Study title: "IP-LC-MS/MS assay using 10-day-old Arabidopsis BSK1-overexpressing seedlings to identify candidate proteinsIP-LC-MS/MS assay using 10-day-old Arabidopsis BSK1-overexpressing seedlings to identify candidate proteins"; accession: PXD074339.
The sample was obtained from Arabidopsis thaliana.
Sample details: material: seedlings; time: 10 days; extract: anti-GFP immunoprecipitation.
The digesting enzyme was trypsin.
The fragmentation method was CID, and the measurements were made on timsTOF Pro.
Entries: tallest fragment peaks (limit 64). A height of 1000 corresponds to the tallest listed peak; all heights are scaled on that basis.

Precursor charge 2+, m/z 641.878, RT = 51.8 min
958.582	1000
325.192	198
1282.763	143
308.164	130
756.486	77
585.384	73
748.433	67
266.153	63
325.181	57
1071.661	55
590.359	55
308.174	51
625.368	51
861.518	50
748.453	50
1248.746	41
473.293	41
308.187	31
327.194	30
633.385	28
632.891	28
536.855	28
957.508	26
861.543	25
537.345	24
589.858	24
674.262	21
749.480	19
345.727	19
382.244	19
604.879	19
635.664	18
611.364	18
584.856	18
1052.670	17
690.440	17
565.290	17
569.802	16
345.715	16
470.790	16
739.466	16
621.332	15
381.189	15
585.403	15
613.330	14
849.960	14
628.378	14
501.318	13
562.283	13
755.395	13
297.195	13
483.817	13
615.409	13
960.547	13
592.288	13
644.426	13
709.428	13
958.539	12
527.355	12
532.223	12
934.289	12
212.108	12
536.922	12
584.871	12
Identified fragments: y6 = 748.433 | y7 +L = 861.518 | y8 +P = 958.582 | y9 +I = 1071.661 | y10++ +P = 584.856 | b3 +NPI = 325.192 | y8-H2O++ = 470.790 | b3-NH3 = 308.164 | a3 = 297.195
Leading candidate: NPIPLYLRIPS (firm)
Modified residues: none
Molecular formula: C61H99N15O15
Explained intensity: 51%
Bond coverage: 5 of 10
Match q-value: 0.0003